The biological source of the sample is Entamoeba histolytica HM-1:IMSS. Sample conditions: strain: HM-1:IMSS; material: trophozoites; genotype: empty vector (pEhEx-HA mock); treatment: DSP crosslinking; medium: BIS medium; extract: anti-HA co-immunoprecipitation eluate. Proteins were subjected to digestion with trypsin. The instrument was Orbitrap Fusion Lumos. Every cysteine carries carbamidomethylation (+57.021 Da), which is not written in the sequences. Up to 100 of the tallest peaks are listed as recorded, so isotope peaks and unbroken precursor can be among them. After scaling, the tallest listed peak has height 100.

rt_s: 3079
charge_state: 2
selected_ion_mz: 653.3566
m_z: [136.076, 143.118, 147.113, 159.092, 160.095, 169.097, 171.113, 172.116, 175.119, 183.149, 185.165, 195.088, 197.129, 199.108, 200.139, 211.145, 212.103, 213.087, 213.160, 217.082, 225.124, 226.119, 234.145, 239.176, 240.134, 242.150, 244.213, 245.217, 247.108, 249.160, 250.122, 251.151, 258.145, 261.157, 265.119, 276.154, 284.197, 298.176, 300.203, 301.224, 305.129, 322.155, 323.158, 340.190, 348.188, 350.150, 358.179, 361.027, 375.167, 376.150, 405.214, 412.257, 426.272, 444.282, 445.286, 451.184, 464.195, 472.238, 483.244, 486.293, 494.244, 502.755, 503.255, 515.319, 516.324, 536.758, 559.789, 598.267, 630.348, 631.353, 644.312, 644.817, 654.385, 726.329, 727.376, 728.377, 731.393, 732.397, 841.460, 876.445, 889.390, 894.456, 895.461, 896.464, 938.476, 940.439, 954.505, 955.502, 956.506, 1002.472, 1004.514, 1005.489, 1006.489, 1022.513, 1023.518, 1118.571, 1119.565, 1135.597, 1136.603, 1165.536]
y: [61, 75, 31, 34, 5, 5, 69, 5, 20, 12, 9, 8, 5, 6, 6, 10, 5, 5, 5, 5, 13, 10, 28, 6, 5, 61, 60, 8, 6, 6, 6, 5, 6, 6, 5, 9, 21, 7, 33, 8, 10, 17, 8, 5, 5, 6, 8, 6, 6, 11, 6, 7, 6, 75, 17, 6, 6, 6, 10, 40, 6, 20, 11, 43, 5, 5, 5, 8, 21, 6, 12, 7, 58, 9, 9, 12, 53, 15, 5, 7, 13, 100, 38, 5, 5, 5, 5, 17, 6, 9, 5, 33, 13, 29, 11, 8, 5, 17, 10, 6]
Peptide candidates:
  AVLQYTDAPISK, probability 0.99
Modified residues: none; Calculated monoisotopic mass: 1304.6976 Da; Precursor error: +0.8 ppm; Intensity explained: 61%; Backbone bonds with an ion: 9 of 11; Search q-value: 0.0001; Protein match: Uncharacterized protein (EHI_108730, C4M837); Protein positions: 259-270; Species: Entamoeba histolytica; Precursor neutral mass: 1304.699 Da
Matched peaks:
| m/z | ion |
|---|---|
| 136.076 | imm Y |
| 143.118 | a2 |
| 147.113 | y1 |
| 169.097 | int. AP |
| 171.113 | b2 |
| 172.116 | b2 M+1 |
| 183.149 | int. PI-CO |
| 185.165 | int. VL-CO |
| 211.145 | int. PI |
| 213.160 | int. VL |
| 217.082 | int. TD |
| 234.145 | y2 |
| 242.150 | int. LQ |
| 247.108 | int. YT-H2O |
| 265.119 | int. YT |
| 284.197 | b3 |
| 298.176 | int. PIS |
| 405.214 | int. LQY |
| 412.257 | b4 |
| 426.272 | y4-H2O |
| 444.282 | y4 |
| 445.286 | y4 M+1 |
| 451.184 | int. YTDA |
| 502.755 | y9-H2O++ |
| 503.255 | y9-H2O++ M+1 |
| 515.319 | y5 |
| 516.324 | y5 M+1 |
| 559.789 | y10-NH3++ |
| 630.348 | y6 |
| 631.353 | y6 M+1 |
| 731.393 | y7 |
| 732.397 | y7 M+1 |
| 876.445 | y8-H2O |
| 894.456 | y8 |
| 895.461 | y8 M+1 |
| 896.464 | y8 M+2 |
| 1005.489 | y9-NH3 |
| 1006.489 | y9-NH3 M+1 |
| 1022.513 | y9 |
| 1023.518 | y9 M+1 |
| 1118.571 | y10-NH3 |
| 1119.565 | y10-NH3 M+1 |
| 1135.597 | y10 |
| 1136.603 | y10 M+1 |